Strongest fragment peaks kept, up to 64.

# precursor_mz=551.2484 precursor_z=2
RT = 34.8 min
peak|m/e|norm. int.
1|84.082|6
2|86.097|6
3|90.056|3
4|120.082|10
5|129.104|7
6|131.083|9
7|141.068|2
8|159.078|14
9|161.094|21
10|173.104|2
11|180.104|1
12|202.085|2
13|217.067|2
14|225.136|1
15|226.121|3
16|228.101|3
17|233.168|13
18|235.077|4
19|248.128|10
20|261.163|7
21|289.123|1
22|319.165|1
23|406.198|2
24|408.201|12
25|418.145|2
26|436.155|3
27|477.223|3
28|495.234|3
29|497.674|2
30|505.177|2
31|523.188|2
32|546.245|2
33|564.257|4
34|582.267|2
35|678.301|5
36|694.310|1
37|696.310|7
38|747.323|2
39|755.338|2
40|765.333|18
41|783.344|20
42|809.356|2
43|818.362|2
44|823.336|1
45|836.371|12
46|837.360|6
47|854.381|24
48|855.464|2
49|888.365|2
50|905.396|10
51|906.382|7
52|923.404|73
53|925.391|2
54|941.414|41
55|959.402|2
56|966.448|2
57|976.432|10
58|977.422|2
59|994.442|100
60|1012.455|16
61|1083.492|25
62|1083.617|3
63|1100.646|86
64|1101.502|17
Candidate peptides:
1. FIM[+15.9949]SSNSASAA, probability 99%
Mods: oxidation on M3
Cleavages seen: 9 of 10
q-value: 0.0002
Protein: Polypyrimidine tract-binding protein 1 (PTBP1, P26599)
Organism: Homo sapiens
Observed mass: 1100.482 Da
Matched peaks:
86.097: Imm-L/I
90.056: y1+
120.082: Imm-F
131.083: int. SA-CO
141.068: int. SA-H2O
159.078: int. SA
161.094: y2+
202.085: int. SN
217.067: int. M[+15.9949]S-H2O
233.168: a2+
235.077: int. M[+15.9949]S
248.128: y3+
261.163: b2+
319.165: y4+
406.198: y5+
408.201: b3+
436.155: int. M[+15.9949]SSN
477.223: b4-H2O+
495.234: b4+
564.257: b5-H2O+
582.267: b5+
678.301: b6-H2O+
694.310: y8+
696.310: b6+
765.333: b7-H2O+
783.344: b7+
823.336: y9-H2O+
836.371: b8-H2O+
837.360: b8-NH3+
854.381: b8+
923.404: b9-H2O+
941.414: b9+
994.442: b10-H2O+
1012.455: b10+
1101.502: prec+

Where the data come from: The sample under study is from Homo sapiens. The sample: run type: fraction series; strain: SK-N-MC expressing HLA-A*02:01; material: cells; health: Ewing sarcoma; treatment: untreated; extract: HLA class I peptides (bb7.2 immunoprecipitation); fraction: 4. Protease digestion: not performed. Data acquired on Orbitrap Fusion.